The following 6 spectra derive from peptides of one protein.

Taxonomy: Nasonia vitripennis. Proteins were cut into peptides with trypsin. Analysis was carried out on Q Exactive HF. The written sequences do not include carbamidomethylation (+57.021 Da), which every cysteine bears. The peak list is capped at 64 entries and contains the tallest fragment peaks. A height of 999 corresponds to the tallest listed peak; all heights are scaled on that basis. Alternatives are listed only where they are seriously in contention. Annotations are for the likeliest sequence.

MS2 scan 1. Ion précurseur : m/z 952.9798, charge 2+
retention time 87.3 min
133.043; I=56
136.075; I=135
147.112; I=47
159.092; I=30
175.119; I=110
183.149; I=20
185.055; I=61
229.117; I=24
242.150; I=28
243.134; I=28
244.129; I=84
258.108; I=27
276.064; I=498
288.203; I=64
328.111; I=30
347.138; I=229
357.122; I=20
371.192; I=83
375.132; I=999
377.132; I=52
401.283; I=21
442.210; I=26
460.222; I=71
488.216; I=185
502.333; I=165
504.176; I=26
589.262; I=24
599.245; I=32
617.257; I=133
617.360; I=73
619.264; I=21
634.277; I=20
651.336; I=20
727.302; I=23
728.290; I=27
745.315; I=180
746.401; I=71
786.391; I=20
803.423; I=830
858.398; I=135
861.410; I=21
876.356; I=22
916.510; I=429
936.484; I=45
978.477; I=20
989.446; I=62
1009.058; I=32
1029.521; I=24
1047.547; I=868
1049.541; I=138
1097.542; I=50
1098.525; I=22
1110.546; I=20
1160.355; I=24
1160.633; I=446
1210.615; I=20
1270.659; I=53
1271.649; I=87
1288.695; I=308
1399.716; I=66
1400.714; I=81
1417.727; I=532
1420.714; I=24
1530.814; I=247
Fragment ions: 175.119 (y1 +R), 288.203 (y2 +L), 401.283 (y3 +I), 502.333 (y4 +T), 617.360 (y5 +D), 746.401 (y6 +E), 803.423 (y7 +G), 916.510 (y8 +I), 1047.547 (y9 +M), 1160.633 (y10 +I), 1288.695 (y11 +Q), 1417.727 (y12 +E), 1530.814 (y13 +I), 276.064 (b2 +CD), 375.132 (b3 +V), 488.216 (b4 +I), 617.257 (b5 +E), 745.315 (b6 +Q), 858.398 (b7 +I), 989.446 (b8 +M), 786.391 (y7-NH3), 1271.649 (y11-NH3), 1399.716 (y12-H2O), 1400.714 (y12-NH3), 357.122 (b3-H2O), 599.245 (b5-H2O), 727.302 (b6-H2O), 728.290 (b6-NH3), 133.043 (a1), 347.138 (a3), 460.222 (a4), 589.262 (a5), 242.150 (int QI), 243.134 (int IE), 258.108 (int EQ), 371.192 (int IEQ)
Putative peptide: CDVIEQIMIGEDTILR
Conf.: very high, 99%

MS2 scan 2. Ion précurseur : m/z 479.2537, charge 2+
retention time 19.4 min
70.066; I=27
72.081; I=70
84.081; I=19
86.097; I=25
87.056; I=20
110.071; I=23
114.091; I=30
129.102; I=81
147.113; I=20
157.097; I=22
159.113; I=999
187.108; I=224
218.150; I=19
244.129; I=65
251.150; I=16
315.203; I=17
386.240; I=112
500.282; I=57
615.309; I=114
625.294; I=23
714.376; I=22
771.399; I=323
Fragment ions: 147.113 (y1 +K), 218.150 (y2 +A), 386.240 (y4 +PA), 500.282 (y5 +N), 615.309 (y6 +D), 714.376 (y7 +V), 771.399 (y8 +G), 187.108 (b2 +SV), 244.129 (b3 +G), 129.102 (y1-H2O), 159.113 (a2), 157.097 (int VG), 70.066 (immonium P), 72.081 (immonium V), 84.081 (immonium K-NH3), 87.056 (immonium N)
Putative peptide: SVGVDNPAAK
Conf.: very high, 98%

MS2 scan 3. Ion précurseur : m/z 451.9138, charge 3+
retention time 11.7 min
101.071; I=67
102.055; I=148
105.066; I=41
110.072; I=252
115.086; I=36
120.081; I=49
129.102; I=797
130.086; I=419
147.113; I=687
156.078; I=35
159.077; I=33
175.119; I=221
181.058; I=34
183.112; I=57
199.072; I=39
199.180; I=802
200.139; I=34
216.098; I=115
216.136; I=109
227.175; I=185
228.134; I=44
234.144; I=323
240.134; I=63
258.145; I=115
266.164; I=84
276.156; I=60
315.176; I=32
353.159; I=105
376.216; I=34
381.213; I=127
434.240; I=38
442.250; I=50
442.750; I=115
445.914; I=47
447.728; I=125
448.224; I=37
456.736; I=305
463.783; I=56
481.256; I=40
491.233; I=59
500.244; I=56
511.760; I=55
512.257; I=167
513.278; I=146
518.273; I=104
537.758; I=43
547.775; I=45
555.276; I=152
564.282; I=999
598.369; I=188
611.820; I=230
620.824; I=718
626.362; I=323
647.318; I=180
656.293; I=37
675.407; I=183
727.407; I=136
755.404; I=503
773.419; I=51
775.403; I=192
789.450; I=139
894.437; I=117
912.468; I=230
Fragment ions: 147.113 (y1 +K), 234.144 (y2 +S), 381.213 (y3 +F), 518.273 (y4 +H), 647.318 (y5 +E), 775.403 (y6 +K), 912.468 (y7 +H), 456.736 (y7^2+), 564.282 (y9^2+ +SQ), 620.824 (y10^2+ +L), 227.175 (b2 +IL), 129.102 (y1-H2O), 130.086 (y1-NH3), 216.136 (y2-H2O), 447.728 (y7-H2O^2+), 448.224 (y7-NH3^2+), 511.760 (y8-H2O^2+), 512.257 (y8-NH3^2+), 555.276 (y9-H2O^2+), 611.820 (y10-H2O^2+), 199.180 (a2), 445.914 (prec-H2O^3+), 216.098 (int SQ), 240.134 (int KE-H2O), 258.145 (int KE), 353.159 (int SQH), 101.071 (immonium Q), 102.055 (immonium E), 110.072 (immonium H), 120.081 (immonium F)
Putative peptide: ILSQHKEHFSK
Conf.: very high, 99%

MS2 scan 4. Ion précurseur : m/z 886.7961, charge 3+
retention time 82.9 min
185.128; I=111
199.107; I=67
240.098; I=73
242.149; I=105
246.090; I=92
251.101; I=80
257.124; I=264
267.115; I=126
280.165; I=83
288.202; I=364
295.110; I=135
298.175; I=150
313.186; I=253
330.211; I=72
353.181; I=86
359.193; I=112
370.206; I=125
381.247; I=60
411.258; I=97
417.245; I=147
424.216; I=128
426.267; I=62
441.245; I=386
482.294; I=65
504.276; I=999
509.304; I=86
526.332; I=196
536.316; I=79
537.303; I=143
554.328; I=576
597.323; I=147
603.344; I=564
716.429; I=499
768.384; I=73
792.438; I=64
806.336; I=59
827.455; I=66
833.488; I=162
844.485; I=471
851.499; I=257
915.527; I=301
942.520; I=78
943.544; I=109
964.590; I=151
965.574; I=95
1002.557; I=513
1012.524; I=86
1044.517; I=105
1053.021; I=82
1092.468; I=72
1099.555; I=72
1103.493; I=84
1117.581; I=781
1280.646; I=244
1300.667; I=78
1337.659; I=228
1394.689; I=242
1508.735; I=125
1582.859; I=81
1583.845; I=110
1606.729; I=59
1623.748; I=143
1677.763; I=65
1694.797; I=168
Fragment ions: 288.202 (y2 +LR), 417.245 (y3 +E), 504.276 (y4 +S), 603.344 (y5 +V), 716.429 (y6 +L), 844.485 (y7 +Q), 915.527 (y8 +A), 1002.557 (y9 +S), 1117.581 (y10 +D), 1280.646 (y11 +Y), 1337.659 (y12 +G), 1394.689 (y13 +G), 1508.735 (y14 +N), 1623.748 (y15 +D), 1694.797 (y16 +A), 1053.021 (y20^2+), 185.128 (b2 +AL), 313.186 (b3 +Q), 441.245 (b4 +Q), 554.328 (b5 +L), 851.499 (b8 +PTV), 964.590 (b9 +I), 827.455 (y7-NH3), 1606.729 (y15-NH3), 1677.763 (y16-NH3), 1044.517 (y20-NH3^2+), 424.216 (b4-NH3), 536.316 (b5-H2O), 537.303 (b5-NH3), 833.488 (b8-H2O), 526.332 (a5), 199.107 (int PT), 242.149 (int LQ), 257.124 (int QQ), 280.165 (int PTV-H2O), 298.175 (int PTV), 370.206 (int LQQ), 411.258 (int LPTV), 482.294 (int PTVIA), 597.323 (int PTVIAD)
Putative peptide: ALQQLPTVIADNGGYDSAQLVSELR
Conf.: very high, 99%

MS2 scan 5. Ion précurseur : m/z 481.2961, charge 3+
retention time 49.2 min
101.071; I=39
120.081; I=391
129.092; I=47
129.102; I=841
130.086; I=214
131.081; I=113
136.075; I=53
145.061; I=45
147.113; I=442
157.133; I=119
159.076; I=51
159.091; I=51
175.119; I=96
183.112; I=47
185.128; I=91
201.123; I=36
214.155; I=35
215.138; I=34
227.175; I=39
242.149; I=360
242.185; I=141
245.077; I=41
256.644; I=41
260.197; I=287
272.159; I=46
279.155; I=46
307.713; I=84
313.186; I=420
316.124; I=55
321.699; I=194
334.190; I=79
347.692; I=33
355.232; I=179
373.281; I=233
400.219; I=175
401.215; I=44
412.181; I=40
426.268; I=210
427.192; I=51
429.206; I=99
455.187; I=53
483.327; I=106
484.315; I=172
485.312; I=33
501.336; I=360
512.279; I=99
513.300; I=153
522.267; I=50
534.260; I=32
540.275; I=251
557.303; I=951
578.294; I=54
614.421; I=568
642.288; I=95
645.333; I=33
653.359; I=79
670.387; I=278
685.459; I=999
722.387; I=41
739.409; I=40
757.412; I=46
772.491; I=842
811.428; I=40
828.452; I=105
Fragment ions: 147.113 (y1 +K), 260.197 (y2 +I), 373.281 (y3 +I), 501.336 (y4 +Q), 614.421 (y5 +I), 307.713 (y5^2+), 685.459 (y6 +A), 772.491 (y7 +S), 242.185 (b2 +LK), 557.303 (b6), 279.155 (b6^2+), 670.387 (b7 +L), 757.412 (b8 +S), 828.452 (b9 +A), 129.102 (y1-H2O), 130.086 (y1-NH3), 483.327 (y4-H2O), 484.315 (y4-NH3), 540.275 (b6-NH3), 653.359 (b7-NH3), 739.409 (b8-H2O), 811.428 (b9-NH3), 131.081 (int SA-CO), 145.061 (int GS), 157.133 (int AI-CO), 159.076 (int SA), 183.112 (int LS-H2O), 185.128 (int AI), 201.123 (int LS), 214.155 (int IQ-CO), 227.175 (int II), 242.149 (int IQ), 272.159 (int LSA), 313.186 (int AIQ), 316.124 (int GSGN), 355.232 (int IQI), 400.219 (int SAIQ), 426.268 (int AIQI), 101.071 (immonium Q)
Putative peptide: LKGSGNLSAIQIIK
Conf.: very high, 99%

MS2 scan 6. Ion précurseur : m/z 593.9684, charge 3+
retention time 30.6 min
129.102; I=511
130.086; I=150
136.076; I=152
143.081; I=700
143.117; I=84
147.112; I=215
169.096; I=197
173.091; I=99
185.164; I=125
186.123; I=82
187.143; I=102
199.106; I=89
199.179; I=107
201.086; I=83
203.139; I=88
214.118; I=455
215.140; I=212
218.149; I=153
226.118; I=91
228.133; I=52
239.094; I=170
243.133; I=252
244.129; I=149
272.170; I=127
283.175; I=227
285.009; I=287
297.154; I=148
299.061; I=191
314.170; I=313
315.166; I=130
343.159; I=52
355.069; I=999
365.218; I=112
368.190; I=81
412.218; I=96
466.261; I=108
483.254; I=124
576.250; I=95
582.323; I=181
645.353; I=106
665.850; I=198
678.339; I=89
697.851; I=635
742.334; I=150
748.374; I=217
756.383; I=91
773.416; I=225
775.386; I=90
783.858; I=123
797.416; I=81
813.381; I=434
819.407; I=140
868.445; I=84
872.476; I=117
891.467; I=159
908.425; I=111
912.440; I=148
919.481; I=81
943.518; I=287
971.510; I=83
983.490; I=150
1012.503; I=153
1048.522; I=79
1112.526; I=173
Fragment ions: 147.112 (y1 +K), 218.149 (y2 +A), 365.218 (y3 +F), 466.261 (y4 +T), 742.334 (y6 +M(+15.99)E), 813.381 (y7 +A), 912.440 (y8 +V), 983.490 (y9 +A), 1112.526 (y10 +E), 697.851 (y13^2+ +PGK), 748.374 (y14^2+ +T), 819.407 (y16^2+ +AA), 143.081 (b2 +AA), 214.118 (b3 +A), 483.254 (b6 +ATP), 797.416 (b9 +GKE), 868.445 (b10 +A), 129.102 (y1-H2O), 130.086 (y1-NH3), 678.339 (y6-CH4SO), 919.481 (y9-CH4SO), 1048.522 (y10-CH4SO), 665.850 (y13-CH4SO^2+), 775.386 (y15-NH3^2+), 368.190 (b5-H2O), 186.123 (a3), 226.118 (int AAT-H2O), 244.129 (int AAT), 283.175 (int PGK), 297.154 (int GKE-H2O), 315.166 (int GKE), 412.218 (int PGKE), 582.323 (int PGKEAV)
Putative peptide: AAAATPGKEAVAM(+15.99)ETFAK
Conf.: very high, 99%

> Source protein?
T-complex protein 1 subunit beta (A0A7M7LNN9).

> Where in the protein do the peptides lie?
SVGVDNPAAK (72-81), ILSQHKEHFSK (170-180), LKGSGNLSAIQIIK (189-202), CDVIEQIMIGEDTILR (345-360), AAAATPGKEAVAMETFAK (423-440), ALQQLPTVIADNGGYDSAQLVSELR (441-465).

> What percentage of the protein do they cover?
They cover 94 of 534 residues (18%).